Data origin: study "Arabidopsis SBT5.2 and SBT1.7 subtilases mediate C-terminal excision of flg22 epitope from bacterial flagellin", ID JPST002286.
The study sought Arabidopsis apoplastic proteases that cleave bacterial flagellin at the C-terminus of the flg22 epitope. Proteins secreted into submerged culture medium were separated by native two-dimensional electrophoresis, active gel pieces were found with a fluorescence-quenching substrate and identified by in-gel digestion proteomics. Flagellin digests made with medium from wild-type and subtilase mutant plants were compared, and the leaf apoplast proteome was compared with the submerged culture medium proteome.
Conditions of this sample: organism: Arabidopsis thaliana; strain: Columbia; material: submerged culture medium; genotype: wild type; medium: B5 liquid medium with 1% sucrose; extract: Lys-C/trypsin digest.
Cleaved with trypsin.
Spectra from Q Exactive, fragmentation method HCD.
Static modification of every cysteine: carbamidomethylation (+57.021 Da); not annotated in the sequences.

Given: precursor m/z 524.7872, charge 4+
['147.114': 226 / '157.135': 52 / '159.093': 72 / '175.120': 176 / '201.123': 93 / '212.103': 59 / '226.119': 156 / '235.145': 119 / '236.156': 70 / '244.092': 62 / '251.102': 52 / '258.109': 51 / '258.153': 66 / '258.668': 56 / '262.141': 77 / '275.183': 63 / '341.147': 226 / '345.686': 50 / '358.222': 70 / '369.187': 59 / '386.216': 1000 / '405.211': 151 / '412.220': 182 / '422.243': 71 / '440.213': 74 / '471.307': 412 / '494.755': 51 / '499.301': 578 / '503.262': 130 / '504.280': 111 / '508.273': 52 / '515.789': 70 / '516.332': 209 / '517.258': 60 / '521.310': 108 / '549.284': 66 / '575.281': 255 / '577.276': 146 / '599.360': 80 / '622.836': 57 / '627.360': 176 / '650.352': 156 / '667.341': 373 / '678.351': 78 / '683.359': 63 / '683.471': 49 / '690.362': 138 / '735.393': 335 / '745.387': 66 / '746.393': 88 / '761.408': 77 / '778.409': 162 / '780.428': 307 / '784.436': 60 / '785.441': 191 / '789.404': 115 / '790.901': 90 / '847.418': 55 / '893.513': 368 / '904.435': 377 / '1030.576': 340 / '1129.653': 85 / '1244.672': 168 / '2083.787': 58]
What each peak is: y1 175.120 | y3 405.211 | y4 504.280 | y5 667.341 | y6 780.428 | y7 893.513 | y8 1030.576 | y8 2+ 515.789 | y10 1244.672 | y10 2+ 622.836 | y12 2+ 735.393 | b3 386.216 | b4 499.301 | b5 627.360 | y11-NH3 2+ 678.351 | b3-NH3 369.187 | b11-NH3 2+ 650.352 | a3 358.222 | a4 471.307 | int VT 201.123 | int QP 226.119 | int QD 244.092 | int PQD 341.147 | int PQDV 440.213 | int PQDVH 577.276 | int PQDVHL 690.362
Proposed peptides:
* RTQIQPQDVHLIYVTER | 99%
Modifications: none
Chemical formula: C92H150N28O28
Theoretical neutral mass: 2095.1174 Da
Share of listed intensity explained: 61%
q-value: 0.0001
Source protein: (thale cress) hypothetical protein (At1g21670, A0A178WNC1)
Residues: 92-108
Order not fixed by the main ion series: R1-Q3, P6-Q7, D8-V9, T15-E16